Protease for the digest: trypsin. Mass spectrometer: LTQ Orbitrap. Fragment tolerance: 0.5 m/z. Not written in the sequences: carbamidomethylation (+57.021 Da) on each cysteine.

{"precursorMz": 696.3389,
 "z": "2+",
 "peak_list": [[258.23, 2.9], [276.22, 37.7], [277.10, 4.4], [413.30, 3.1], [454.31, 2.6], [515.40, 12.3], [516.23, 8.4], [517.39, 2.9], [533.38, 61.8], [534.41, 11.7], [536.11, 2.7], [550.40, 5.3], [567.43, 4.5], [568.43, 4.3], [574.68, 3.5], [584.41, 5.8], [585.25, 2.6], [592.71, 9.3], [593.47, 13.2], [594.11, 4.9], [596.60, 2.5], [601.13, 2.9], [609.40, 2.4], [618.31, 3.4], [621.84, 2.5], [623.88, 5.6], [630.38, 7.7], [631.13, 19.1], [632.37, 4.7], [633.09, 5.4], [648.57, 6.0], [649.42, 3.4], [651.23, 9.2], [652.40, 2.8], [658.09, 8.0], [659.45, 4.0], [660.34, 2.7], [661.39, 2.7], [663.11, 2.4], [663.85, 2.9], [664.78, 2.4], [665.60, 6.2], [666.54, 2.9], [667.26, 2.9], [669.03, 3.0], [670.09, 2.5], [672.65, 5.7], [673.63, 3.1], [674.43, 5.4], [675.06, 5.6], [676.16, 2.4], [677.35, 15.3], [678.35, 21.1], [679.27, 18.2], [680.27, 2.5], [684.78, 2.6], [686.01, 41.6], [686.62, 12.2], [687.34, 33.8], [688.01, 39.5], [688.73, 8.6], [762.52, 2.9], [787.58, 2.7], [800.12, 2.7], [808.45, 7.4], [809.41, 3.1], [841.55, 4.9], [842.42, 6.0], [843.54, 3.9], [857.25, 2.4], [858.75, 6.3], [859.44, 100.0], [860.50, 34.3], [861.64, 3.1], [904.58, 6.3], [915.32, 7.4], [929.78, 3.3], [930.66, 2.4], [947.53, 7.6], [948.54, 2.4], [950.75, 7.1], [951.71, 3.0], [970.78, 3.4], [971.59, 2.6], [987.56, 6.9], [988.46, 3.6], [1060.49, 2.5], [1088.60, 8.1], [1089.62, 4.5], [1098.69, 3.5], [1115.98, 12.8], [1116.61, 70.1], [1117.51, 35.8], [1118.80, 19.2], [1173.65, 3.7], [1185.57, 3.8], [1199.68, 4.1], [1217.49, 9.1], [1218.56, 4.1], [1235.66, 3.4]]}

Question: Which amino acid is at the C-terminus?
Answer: Arginine, symbol R.

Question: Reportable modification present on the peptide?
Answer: No, there is none to report.

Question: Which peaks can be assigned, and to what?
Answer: y(2)+ +TR = 276.22; y(4)+ +QE = 533.38; y(6)+ +CD = 808.45; y(10)+ = 1235.66; b(6)+ = 584.41; b(8)+ +CD = 859.44; b(9)+ +Q = 987.56; b(10)+ +E = 1116.61; b(11)+ +T = 1217.49; y(2)-H2O+ = 258.23; y(4)-H2O+ = 515.40; y(5)-H2O+ = 630.38; y(8)-NH3+ = 1060.49; b(6)-NH3+ = 567.43; b(8)-NH3+ = 842.42; b(11)-H2O+ = 1199.68; a(10)+ = 1088.60; p-H2O++ = 687.34; y(4)+ iso1 = 534.41; b(6)+ iso1 = 585.25; y(6)+ iso1 = 809.41; b(8)-NH3+ iso1 = 843.54; b(8)+ iso1 = 860.50; b(9)+ iso1 = 988.46; b(10)+ iso1 = 1117.51

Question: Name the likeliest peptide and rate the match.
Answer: {"VGSAIRCDQETR": "near certain, 99%"}